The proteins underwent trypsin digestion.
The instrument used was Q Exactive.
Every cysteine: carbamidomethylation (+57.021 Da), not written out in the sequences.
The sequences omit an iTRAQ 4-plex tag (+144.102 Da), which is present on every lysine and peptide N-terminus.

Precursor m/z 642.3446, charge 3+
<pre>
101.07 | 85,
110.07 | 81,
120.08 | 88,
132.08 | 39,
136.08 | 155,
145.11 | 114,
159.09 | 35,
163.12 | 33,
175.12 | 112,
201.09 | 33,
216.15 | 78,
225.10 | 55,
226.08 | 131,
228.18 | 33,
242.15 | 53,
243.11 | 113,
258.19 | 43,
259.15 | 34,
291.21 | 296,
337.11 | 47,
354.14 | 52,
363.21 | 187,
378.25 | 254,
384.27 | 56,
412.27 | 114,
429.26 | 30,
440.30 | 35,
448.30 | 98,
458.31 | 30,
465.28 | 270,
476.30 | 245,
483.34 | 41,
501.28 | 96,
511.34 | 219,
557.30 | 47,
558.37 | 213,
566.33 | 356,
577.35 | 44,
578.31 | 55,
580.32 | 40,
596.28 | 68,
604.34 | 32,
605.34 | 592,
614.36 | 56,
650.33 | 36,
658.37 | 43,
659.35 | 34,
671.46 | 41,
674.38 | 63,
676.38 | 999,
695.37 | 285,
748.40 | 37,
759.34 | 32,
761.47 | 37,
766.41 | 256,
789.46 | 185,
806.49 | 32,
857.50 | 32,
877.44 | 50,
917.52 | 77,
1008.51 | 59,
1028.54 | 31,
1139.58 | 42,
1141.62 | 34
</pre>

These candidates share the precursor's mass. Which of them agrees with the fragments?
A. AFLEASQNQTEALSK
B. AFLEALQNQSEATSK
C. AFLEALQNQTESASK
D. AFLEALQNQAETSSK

Answer: D, AFLEALQNQAETSSK. b and y ions matched in the spectrum: 7 for A, 11 for B, 11 for C and 14 for D.

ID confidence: 0.99
Interpreted peaks: 291.21: y_1, 378.25: y_2, 465.28: y_3, 566.33: y_4, 695.37: y_5, 766.41: y_6, 1008.51: y_8, 216.15: b_1, 363.21: b_2, 476.30: b_3, 605.34: b_4, 676.38: b_5, 789.46: b_6, 917.52: b_7, 748.40: y_6-H2O, 877.44: y_7-NH3, 658.37: b_5-H2O, 1141.62: b_9-H2O, 448.30: a_3, 577.35: a_4, 761.47: a_6, 201.09: int(EA), 242.15: int(LQ), 243.11: int(QN), 101.07: Q immonium, 120.08: F immonium, 145.11: whole tag